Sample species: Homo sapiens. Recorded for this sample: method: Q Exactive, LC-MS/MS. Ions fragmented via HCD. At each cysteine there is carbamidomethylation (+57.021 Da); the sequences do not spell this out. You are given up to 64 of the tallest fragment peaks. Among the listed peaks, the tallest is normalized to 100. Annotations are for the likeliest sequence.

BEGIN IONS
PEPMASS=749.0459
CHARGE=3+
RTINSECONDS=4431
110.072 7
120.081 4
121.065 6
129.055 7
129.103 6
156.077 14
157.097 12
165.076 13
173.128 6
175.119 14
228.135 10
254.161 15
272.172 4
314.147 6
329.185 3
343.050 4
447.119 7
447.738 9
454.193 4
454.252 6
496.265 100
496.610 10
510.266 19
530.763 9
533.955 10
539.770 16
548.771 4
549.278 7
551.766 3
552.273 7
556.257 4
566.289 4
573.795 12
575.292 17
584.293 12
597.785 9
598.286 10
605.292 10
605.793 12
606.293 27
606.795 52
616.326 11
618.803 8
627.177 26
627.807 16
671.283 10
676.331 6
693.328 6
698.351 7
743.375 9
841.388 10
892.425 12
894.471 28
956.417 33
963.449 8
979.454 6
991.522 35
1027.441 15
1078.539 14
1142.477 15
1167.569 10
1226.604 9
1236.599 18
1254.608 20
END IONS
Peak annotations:
H immonium	110.07
y1	156.08
b2	254.16
y3	314.15
y9^2+	447.74
y10^2+	496.27
y5	510.27
y11^2+	539.77
b11^2+	548.77
y12-18^2+	566.29
y12^2+	575.29
b12^2+	584.29
internal PPQSST	598.29
b13-18^2+	618.80
b13^2+	627.81
b14^2+	676.33
y7	698.35
prec-17^3+	743.38
y9	894.47
y10	991.52
y11	1078.54
b12	1167.57
b13-18	1236.60
b13	1254.61
Peptide matches:
#1 PRPPQSSTGSTASPPVSTPVTGH 0.90
Modified residues: none
Molecular formula: C95H153N29O34
Theoretical neutral mass: 2244.1135 Da
Precursor error: +1.1 ppm
Cleavages seen: 9 of 22
Species: Homo sapiens
Neutral mass: 2244.116 Da
Residues the ladder does not order: P1-R2, P3-T11, P15-V16, S17-T18, P19-V20, T21-G22